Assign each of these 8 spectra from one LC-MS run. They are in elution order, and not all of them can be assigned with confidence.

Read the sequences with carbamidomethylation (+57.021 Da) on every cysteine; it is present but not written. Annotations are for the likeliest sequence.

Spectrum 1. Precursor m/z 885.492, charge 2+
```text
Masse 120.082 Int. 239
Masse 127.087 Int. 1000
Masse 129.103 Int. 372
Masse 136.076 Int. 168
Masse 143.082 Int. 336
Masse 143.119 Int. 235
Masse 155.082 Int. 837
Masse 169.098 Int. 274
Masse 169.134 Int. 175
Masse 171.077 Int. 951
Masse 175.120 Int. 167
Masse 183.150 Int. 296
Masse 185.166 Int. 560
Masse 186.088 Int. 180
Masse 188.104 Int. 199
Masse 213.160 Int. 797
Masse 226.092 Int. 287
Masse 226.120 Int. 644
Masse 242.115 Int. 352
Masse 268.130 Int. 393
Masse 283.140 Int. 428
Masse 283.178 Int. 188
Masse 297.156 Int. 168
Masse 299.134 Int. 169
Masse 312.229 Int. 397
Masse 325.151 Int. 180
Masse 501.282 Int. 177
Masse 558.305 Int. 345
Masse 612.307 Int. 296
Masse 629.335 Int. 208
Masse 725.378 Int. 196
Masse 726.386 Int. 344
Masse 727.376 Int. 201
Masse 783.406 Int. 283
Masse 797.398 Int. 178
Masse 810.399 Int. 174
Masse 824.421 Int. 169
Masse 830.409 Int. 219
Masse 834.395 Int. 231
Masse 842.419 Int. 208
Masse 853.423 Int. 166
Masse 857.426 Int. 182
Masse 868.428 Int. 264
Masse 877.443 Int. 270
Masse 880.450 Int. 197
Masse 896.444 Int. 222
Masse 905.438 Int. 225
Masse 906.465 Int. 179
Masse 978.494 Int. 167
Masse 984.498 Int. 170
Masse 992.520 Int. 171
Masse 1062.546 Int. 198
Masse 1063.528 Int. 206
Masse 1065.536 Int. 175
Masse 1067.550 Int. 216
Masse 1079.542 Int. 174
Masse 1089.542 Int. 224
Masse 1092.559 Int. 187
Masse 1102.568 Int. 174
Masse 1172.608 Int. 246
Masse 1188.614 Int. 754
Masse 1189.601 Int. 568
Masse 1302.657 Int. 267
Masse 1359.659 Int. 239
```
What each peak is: y(8) at 906.465; y(11) +PAN at 1188.614; y(12) +N at 1302.657; y(13) +G at 1359.659; b(2) +VI at 213.160; b(3) +V at 312.229; y(1)-H2O at 129.103; b(11)-NH3 at 1062.546; a(2) at 185.166
Best hit: VIVVGNPANTNCLIASK (very likely)
Calculated monoisotopic mass: 1768.9506 Da; Share of listed intensity explained: 20%; Protein match: Malate dehydrogenase (MDH1, A0A6J0UFW8); Species: Pogona vitticeps; Measured neutral mass: 1768.969 Da

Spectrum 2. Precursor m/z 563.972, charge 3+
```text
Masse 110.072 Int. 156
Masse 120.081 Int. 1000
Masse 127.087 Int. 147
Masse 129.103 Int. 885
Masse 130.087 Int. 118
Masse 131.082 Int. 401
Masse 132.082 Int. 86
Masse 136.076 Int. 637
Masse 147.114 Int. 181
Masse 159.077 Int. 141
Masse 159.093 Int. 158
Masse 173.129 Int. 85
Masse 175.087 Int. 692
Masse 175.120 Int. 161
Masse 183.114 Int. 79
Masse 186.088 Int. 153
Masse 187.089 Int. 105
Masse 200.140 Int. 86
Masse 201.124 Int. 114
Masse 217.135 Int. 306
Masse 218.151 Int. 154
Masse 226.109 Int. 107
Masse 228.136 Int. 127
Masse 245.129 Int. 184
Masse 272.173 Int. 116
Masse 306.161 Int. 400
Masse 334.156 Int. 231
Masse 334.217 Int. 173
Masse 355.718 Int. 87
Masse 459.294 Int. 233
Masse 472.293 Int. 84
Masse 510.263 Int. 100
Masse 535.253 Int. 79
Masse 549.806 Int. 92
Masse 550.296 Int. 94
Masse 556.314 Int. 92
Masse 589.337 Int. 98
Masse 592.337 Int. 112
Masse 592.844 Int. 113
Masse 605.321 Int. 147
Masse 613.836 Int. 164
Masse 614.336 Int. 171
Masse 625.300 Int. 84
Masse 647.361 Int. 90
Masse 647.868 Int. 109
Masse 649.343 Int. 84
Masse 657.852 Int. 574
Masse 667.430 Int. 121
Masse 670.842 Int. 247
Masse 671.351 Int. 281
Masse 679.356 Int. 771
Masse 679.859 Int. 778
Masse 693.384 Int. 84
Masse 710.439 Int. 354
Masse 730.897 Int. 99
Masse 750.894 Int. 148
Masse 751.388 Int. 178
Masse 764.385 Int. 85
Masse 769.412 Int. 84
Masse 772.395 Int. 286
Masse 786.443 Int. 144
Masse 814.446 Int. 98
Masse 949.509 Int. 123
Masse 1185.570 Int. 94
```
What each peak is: y(1) +K at 147.114; y(2) +A at 218.151; y(5) +GAL at 459.294; y(8) +NNV at 786.443; y(9) +Y at 949.509; b(2) +GQ at 186.088; y(1)-H2O at 129.103; y(1)-NH3 at 130.087; y(2)-H2O at 200.140; y(2)-NH3 at 201.124; y(8)-NH3 at 769.412; b(6)-NH3 at 625.300; immonium Y at 136.076
Best hit: GQTVQQVYNNVGALAK (very likely)
Calculated monoisotopic mass: 1688.8846 Da; Share of listed intensity explained: 22%; Measured neutral mass: 1688.894 Da

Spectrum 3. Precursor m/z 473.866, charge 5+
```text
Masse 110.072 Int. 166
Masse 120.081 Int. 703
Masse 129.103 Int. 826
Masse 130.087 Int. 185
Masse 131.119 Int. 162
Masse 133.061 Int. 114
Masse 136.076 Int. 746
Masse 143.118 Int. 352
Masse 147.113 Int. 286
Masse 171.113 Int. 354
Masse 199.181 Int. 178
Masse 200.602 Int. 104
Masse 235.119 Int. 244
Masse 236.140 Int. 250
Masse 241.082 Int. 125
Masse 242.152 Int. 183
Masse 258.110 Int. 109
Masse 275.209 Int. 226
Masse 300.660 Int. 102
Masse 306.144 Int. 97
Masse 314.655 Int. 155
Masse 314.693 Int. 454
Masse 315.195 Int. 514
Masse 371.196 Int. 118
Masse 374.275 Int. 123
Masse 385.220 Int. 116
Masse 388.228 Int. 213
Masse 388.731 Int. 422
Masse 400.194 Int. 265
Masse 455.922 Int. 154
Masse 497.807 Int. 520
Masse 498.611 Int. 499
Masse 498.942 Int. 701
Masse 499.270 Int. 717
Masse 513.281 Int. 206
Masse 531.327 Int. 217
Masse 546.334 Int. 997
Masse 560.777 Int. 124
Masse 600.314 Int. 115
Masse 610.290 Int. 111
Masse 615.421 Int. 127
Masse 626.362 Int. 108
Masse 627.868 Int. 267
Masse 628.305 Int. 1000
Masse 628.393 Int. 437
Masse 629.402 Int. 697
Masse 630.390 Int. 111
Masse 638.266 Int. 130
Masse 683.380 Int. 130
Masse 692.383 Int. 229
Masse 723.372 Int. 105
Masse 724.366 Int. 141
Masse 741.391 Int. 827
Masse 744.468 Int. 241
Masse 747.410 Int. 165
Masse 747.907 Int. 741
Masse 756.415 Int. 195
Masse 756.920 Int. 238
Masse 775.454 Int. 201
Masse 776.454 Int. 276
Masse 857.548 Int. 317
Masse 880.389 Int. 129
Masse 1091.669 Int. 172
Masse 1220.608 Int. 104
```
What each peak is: y(1) +K at 147.113; y(2) +K at 275.209; y(3) +V at 374.275; y(5) +LQ at 615.421; y(6) +E at 744.468; y(7) +I at 857.548; y(8)^2 +H at 497.807; y(9) +P at 1091.669; y(9)^2 at 546.334; y(10)^2 +Y at 627.868; y(11)^2 +E at 692.383; y(12)^2 +Q at 756.415; b(3) +DQR at 400.194; b(3)^2 at 200.602; b(4) +V at 499.270; b(5) +E at 628.305; b(5)^2 at 314.655; b(6) +I at 741.391; b(6)^2 at 371.196; y(1)-H2O at 129.103; y(1)-NH3 at 130.087; y(11)-H2O^2 at 683.380; y(12)-H2O^2 at 747.410; y(12)-NH3^2 at 747.907; b(5)-H2O at 610.290; b(5)-NH3^2 at 306.144; b(6)-H2O at 723.372; b(6)-NH3 at 724.366; a(5) at 600.314; PH internal at 235.119; IQ internal at 242.152; QE internal at 258.110; RVE internal at 385.220; QRVE internal at 513.281; immonium H at 110.072; immonium Y at 136.076; y(12)^2+i at 756.920
Best hit: DQRVEIIQEYPHIELQVKK (near certain)
Calculated monoisotopic mass: 2364.2801 Da; Share of listed intensity explained: 60%; Protein match: Titin (TTN, A0ABM5EUM0); Species: Pogona vitticeps; Measured neutral mass: 2364.294 Da

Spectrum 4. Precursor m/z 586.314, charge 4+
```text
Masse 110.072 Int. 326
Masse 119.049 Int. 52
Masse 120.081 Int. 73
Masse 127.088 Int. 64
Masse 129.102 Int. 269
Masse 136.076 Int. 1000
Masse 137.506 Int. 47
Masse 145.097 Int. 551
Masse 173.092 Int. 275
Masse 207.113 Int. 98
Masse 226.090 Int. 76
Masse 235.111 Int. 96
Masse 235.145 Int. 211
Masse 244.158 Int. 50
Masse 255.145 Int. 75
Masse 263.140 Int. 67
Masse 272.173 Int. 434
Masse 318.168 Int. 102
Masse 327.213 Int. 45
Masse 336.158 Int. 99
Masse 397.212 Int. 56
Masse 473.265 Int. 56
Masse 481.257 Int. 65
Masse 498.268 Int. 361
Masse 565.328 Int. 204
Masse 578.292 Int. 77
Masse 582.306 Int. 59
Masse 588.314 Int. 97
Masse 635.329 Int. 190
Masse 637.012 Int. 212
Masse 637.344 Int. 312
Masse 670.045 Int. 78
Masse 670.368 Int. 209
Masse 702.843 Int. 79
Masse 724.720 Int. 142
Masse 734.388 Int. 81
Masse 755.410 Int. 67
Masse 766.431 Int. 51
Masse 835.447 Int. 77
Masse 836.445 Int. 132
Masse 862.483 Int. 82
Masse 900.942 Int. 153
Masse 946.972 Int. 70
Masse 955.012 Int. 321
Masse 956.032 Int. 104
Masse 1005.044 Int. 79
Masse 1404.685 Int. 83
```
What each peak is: y(2) +PR at 272.173; y(4) +PE at 498.268; y(5) +H at 635.329; y(5)^2 at 318.168; y(6) +V at 734.388; y(7) +T at 835.447; b(2) +TA at 173.092; b(3) +Y at 336.158; y(2)-NH3 at 255.145; a(2) at 145.097; YV-CO internal at 235.145; YV internal at 263.140; immonium H at 110.072; immonium F at 120.081; immonium Y at 136.076
Best hit: TAYVGENVRFGVTITVHPEPR (very likely)
Calculated monoisotopic mass: 2341.2179 Da; Share of listed intensity explained: 52%; Protein match: Titin (TTN, A0ABM5EUM0); Species: Pogona vitticeps; Measured neutral mass: 2341.227 Da

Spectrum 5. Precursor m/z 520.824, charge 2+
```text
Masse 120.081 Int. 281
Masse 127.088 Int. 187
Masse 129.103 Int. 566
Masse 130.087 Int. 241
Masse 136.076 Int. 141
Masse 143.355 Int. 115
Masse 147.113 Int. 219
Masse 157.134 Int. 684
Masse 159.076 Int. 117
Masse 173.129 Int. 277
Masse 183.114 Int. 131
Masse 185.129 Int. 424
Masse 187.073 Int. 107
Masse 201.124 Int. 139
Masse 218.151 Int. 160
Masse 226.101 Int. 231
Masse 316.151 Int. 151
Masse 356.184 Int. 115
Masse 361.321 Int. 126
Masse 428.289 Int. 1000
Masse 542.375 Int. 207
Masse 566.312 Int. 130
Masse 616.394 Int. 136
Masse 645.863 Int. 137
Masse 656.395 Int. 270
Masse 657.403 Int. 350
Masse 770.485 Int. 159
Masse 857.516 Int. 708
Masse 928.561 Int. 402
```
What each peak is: y(1) +K at 147.113; y(2) +A at 218.151; y(4) +PL at 428.289; y(6) +DI at 656.395; b(2) +IA at 185.129; y(1)-H2O at 129.103; y(1)-NH3 at 130.087; y(2)-NH3 at 201.124; a(2) at 157.134; SLD internal at 316.151
Best hit: IASLDIPLAK (near certain)
Calculated monoisotopic mass: 1039.6277 Da; Share of listed intensity explained: 49%; Protein match: Titin (TTN, A0ABM5EUM0); Species: Pogona vitticeps; Measured neutral mass: 1039.633 Da

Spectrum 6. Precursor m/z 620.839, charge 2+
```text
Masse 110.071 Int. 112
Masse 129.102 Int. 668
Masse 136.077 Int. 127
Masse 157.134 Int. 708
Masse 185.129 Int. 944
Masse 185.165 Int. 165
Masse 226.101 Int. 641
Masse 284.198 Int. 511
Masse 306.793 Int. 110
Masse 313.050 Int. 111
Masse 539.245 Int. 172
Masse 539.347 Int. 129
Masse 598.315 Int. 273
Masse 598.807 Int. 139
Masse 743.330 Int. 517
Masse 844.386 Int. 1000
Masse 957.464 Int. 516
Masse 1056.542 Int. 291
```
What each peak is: y(5) at 539.245; y(7) +GF at 743.330; y(8) +T at 844.386; y(9) +L at 957.464; y(10) +V at 1056.542; b(2) +AL at 185.129; b(3) +V at 284.198; y(1)-H2O at 129.102; a(2) at 157.134; immonium Y at 136.077
Best hit: ALVLTGFGGYDK (very likely)
Calculated monoisotopic mass: 1239.6499 Da; Share of listed intensity explained: 76%; Measured neutral mass: 1239.663 Da

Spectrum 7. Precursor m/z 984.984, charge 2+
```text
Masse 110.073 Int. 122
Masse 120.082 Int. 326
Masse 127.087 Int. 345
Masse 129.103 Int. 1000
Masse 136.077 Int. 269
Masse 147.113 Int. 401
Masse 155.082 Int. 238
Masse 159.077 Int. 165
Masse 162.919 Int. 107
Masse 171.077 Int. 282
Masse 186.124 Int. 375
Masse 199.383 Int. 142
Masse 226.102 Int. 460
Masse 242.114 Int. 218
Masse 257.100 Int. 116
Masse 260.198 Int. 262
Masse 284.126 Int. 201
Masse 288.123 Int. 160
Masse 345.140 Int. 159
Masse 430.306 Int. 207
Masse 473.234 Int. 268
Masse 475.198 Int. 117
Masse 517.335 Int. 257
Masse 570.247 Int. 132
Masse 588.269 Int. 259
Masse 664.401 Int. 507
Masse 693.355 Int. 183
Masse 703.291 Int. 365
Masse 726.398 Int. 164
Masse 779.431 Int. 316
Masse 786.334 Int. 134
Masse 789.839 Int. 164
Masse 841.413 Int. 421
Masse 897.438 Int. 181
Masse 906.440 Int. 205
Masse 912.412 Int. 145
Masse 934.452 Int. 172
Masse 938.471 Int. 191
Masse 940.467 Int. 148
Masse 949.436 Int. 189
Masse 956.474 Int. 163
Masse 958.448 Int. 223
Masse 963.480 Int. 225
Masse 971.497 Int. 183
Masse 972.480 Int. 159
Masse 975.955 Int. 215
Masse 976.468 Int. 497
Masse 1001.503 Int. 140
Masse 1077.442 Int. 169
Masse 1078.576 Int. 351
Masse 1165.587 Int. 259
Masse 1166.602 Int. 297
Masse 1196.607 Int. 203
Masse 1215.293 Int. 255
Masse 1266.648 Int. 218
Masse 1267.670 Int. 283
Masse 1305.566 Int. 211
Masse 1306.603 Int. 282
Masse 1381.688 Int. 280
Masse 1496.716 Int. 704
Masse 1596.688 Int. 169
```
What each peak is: y(1) +K at 147.113; y(2) +L at 260.198; y(4) +GL at 430.306; y(5) +S at 517.335; y(6) +F at 664.401; y(7) +D at 779.431; y(10) +GEL at 1078.576; y(11) +S at 1165.587; y(12) +T at 1266.648; y(13) +D at 1381.688; y(14) +D at 1496.716; y(16)^2 +GK at 841.413; y(18)^2 +GE at 934.452; b(2) +TG at 159.077; b(3) +E at 288.123; b(4) +G at 345.140; b(5) +K at 473.234; b(6) +D at 588.269; b(7) +D at 703.291; b(11) at 1077.442; b(13) +LD at 1305.566; b(16) +FSG at 1596.688; y(1)-H2O at 129.103; y(17)-NH3^2 at 897.438; b(6)-H2O at 570.247; b(8)-H2O at 786.334; b(16)-H2O^2 at 789.839; precursor-H2O^2 at 975.955; precursor-NH3^2 at 976.468; GK internal at 186.124; immonium F at 120.082
Best hit: TGEGKDDTSGELDFSGLLK (near certain)
Calculated monoisotopic mass: 1967.9324 Da; Share of listed intensity explained: 60%; Protein match: Myosin-binding protein C, fast-type isoform X1 (MYBPC2, A0A6J0UT60); Species: Pogona vitticeps; Measured neutral mass: 1967.953 Da

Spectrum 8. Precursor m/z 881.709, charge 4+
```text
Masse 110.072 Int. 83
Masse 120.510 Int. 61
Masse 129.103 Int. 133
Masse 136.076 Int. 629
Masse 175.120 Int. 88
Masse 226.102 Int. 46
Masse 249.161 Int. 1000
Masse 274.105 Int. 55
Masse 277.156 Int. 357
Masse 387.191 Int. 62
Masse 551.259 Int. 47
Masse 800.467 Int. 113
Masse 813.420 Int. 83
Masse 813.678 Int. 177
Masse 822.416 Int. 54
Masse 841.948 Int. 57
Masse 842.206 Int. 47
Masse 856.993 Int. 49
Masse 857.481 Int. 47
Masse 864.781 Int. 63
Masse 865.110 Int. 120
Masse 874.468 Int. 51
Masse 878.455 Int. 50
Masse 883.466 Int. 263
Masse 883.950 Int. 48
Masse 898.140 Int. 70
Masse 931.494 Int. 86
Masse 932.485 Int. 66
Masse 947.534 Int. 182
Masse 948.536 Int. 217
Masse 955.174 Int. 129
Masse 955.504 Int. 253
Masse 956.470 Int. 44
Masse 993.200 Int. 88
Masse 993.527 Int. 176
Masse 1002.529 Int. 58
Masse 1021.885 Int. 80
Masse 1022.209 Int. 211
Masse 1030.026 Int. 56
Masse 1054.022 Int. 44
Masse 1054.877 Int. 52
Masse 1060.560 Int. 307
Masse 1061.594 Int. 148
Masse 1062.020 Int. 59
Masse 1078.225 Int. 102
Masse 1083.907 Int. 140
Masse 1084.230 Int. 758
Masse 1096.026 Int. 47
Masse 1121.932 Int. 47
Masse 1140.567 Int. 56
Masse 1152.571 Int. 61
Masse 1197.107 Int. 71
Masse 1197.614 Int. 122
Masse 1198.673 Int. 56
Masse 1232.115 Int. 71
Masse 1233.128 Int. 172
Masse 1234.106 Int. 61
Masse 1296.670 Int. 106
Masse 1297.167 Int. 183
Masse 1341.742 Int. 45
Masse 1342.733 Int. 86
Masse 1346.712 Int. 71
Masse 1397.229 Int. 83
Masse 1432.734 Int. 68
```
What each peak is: y(1) +R at 175.120; y(7) at 800.467; y(8) +F at 947.534; y(12) at 1341.742; b(2) +YI at 277.156; b(29)^3 at 1084.230; a(2) at 249.161; ADS internal at 274.105; IADS internal at 387.191; immonium H at 110.072; immonium Y at 136.076; y(8)+i at 948.536
Best hit: YIADSLATVKANCDQYKQIGSHLFGNELIVR (toss-up)
Measured neutral mass: 3522.807 Da

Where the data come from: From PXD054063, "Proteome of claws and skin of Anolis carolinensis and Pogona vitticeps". Organisms in this study: Anolis carolinensis and Pogona vitticeps. The study tests whether genes linked to claws (hair keratin homologs and epidermal differentiation complex genes EDYM1 and EDCCs) are expressed as proteins in lizard claws. Claws or claw-bearing toes and skin of the green anole and bearded dragon were compared by shotgun proteomics. Conditions of this sample: material: back skin. Proteins were digested with trypsin. These are HCD spectra acquired on Orbitrap Exploris 480.